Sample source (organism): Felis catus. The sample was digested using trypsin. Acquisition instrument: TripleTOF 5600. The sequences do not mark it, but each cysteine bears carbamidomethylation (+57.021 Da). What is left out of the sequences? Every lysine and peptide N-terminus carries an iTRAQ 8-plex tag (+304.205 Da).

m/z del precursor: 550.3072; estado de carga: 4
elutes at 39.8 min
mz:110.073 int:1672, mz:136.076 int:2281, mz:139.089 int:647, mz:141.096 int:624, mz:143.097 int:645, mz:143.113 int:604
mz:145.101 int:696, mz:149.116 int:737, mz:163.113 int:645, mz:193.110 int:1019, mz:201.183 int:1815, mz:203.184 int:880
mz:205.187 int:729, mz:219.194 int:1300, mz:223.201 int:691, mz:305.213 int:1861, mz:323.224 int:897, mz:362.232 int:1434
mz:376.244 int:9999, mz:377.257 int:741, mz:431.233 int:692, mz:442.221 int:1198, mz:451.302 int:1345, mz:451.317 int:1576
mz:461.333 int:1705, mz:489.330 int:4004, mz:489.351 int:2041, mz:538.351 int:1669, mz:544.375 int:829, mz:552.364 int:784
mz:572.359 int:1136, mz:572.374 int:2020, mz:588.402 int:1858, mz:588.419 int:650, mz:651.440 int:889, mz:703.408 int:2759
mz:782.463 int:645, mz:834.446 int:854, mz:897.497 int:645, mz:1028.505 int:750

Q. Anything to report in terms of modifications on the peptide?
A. No, nothing to report.

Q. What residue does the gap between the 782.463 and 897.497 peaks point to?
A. That is a gap of 115.034, so it matches aspartate (D) (residue mass 115.027).

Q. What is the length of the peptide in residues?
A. 15 residues in total.

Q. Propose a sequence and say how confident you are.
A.
* ALVLGGFAHMDTETK | secure

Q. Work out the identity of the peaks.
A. 451.317 (y1) | 552.364 (y2) | 782.463 (y4) | 897.497 (y5) | 1028.505 (y6) | 376.244 (b1) | 489.330 (b2) | 588.402 (b3) | 461.333 (a2) | 110.073 (imm H) | 305.213 (intact tag)